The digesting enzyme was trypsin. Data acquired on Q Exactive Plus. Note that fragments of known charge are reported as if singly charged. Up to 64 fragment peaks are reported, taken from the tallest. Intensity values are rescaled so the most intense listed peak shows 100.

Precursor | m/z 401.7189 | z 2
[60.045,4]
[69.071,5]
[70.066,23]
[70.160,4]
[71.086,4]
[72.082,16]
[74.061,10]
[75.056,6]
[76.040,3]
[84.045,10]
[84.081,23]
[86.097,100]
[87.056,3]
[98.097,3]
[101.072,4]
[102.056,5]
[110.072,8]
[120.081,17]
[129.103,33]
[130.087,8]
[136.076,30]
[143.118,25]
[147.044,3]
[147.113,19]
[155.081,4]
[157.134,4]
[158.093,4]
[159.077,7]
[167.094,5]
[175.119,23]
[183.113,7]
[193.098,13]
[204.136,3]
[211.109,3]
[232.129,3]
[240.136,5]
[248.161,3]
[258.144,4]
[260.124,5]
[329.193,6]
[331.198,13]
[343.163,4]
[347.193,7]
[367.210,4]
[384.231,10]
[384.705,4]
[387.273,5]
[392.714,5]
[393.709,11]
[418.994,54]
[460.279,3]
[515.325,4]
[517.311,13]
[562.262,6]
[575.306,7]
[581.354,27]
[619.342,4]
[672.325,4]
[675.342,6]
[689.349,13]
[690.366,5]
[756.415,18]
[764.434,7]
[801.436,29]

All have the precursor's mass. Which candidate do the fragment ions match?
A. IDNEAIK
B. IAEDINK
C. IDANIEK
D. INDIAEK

(D)
Totals of matched b and y ions: 4 for A, 2 for B, 2 for C and 6 for D.

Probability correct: 98%
Peak assignments:
  84.045 imm. E-H2O
  84.081 imm. K-NH3
  86.097 imm. L/I
  87.056 imm. N
  102.056 imm. E
  129.103 y1-H2O
  130.087 y1-NH3
  147.113 y1
  211.109 b2-NH3
  258.144 y2-H2O
  343.163 b3
  347.193 y3
  392.714 p-H2O²⁺
  460.279 y4
  575.306 y5
  672.325 y6-NH3
  689.349 y6